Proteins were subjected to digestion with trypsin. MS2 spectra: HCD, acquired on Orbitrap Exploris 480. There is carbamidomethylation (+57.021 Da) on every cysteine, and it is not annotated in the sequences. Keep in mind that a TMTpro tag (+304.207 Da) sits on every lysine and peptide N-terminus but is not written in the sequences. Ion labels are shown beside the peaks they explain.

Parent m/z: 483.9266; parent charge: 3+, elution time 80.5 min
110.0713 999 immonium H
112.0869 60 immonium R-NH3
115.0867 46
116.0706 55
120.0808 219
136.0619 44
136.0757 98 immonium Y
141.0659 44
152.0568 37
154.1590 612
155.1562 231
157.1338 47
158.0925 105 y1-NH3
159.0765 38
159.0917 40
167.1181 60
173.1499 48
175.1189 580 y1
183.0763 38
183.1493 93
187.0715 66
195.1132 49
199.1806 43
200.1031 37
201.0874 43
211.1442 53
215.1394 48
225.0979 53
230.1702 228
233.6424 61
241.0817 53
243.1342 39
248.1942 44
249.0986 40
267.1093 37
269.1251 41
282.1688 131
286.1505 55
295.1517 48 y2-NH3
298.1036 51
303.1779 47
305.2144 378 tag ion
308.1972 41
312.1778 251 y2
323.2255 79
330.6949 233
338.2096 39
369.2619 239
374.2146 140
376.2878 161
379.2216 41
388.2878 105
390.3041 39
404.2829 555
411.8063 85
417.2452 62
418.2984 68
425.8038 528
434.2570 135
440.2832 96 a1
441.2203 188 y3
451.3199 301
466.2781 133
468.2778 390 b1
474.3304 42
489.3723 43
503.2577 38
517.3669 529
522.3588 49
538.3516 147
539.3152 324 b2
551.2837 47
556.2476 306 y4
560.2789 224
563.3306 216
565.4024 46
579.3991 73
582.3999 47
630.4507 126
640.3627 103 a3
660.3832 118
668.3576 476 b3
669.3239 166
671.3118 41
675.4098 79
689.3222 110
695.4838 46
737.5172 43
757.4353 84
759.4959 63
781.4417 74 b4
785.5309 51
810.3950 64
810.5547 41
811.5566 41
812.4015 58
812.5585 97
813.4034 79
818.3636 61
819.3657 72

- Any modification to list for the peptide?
  No, none to report.

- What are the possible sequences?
  YAELLDEHR
Reliability: confident, 99%
Alternatives: n/a
Looks chimeric with: VLLEEGEAQR [z=3] - y2 303.1779, y3 374.2146, y4 503.2577, b2 517.3669, y5 560.2789, b3 630.4507, y6 689.3222, b4 759.4959, y7 818.3636